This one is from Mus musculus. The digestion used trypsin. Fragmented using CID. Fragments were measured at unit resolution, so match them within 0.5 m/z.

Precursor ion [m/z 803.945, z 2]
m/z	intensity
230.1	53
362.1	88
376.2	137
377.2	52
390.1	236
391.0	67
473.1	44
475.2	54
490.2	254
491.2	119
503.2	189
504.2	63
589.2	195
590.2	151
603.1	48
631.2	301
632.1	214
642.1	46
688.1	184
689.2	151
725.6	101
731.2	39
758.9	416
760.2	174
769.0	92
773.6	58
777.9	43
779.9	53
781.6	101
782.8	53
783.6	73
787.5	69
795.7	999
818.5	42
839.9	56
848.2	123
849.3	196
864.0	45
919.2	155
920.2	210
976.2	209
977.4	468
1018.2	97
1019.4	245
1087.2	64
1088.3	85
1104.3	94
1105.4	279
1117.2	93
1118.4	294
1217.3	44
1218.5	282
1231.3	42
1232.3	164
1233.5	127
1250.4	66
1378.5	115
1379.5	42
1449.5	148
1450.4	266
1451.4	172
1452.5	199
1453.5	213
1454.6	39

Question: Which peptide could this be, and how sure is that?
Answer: (tmt)-C(cam)LQGAC(cam)VVNK(tmt) (firm, 99%)

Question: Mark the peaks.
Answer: {"362.1": "a1", "376.2": "y1", "390.1": "b1", "391.0": "b1 isotope", "473.1": "y2-NH3", "475.2": "a2", "490.2": "y2", "503.2": "b2", "504.2": "b2 isotope", "589.2": "y3", "603.1": "a3", "631.2": "b3", "688.1": "b4 or y4", "731.2": "a5", "758.9": "b5", "795.7": "p-NH3++", "848.2": "y5", "919.2": "b6 or y6", "976.2": "y7", "1018.2": "b7", "1087.2": "y8-NH3", "1104.3": "y8", "1117.2": "b8", "1217.3": "y9", "1231.3": "b9"}

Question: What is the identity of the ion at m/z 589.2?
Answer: That's y3 at m/z 589.2, in other words the last 3 residues (VNK), charge 1+.